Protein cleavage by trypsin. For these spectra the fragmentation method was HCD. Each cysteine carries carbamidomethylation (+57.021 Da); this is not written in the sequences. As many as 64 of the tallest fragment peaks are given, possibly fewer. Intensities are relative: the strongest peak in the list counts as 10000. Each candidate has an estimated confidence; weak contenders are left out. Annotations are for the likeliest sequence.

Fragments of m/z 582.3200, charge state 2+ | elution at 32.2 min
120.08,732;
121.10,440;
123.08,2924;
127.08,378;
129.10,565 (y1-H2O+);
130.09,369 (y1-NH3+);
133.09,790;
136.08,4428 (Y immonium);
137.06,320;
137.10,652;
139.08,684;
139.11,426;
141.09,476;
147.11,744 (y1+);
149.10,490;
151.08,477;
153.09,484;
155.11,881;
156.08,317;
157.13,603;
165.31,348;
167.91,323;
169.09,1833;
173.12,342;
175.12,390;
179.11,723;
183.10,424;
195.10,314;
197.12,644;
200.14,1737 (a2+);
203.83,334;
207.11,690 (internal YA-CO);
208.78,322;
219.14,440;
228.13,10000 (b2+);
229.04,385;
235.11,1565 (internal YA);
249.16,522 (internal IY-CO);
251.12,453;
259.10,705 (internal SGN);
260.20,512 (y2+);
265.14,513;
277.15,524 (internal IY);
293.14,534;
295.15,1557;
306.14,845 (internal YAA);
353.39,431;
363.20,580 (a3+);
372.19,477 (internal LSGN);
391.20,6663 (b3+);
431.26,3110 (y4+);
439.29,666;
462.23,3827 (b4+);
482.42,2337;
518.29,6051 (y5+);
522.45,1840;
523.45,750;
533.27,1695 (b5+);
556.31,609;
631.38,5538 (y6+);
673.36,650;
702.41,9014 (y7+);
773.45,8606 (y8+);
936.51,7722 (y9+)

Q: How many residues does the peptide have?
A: 11 residues.

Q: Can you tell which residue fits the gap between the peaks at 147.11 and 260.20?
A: Here the gap is 113.09, a match for leucine or isoleucine (L/I) with its residue mass of 113.08.

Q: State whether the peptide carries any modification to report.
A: Yes, the peptide has carbamylation on the N-terminus.

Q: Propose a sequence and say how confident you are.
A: (carb)-AIYAALSGNLK
Reliability: 0.90

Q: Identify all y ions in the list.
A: y1, y2, y4, y5, y6, y7, y8 and y9.

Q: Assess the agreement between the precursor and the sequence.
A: The mass error is -7.9 ppm, as the calculated m/z is 582.3246.

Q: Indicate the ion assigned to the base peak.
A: The ion observed at m/z 228.13 is b2+. It represents the first 2 residues (AI), charge 1+.

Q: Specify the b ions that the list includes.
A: b2, b3, b4 and b5.